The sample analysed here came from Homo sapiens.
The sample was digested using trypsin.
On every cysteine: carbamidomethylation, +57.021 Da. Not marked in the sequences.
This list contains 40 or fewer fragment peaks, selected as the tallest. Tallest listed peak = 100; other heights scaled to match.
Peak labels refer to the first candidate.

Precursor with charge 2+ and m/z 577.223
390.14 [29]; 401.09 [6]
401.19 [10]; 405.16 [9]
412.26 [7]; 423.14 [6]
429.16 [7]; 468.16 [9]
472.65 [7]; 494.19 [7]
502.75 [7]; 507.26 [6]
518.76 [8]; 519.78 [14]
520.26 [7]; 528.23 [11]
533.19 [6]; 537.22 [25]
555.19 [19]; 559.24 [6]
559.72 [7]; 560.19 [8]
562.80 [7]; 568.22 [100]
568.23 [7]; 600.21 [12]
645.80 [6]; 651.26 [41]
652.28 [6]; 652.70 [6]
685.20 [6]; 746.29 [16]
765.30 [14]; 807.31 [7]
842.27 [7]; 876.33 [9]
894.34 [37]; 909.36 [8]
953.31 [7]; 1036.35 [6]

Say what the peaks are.
390.14: y2; 537.22: y3; 651.26: y4; 765.30: y5; 894.34: y6; 876.33: y6-H2O; 600.21: b5-NH3; 746.29: b6-H2O; 528.23: parent-H3PO4++; 568.22: parent-H2O++

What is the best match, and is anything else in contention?
QMENNFY(ph)K - 0.99

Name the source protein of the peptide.
DNA excision repair protein ERCC-6 (ERCC6, Q03468), residues 1173 to 1180.

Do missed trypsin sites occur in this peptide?
Count: 0.

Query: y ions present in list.
y2, y3, y4, y5 and y6.

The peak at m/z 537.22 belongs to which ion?
m/z 537.22 = y3; the last 3 residues (FYK), charge 1+.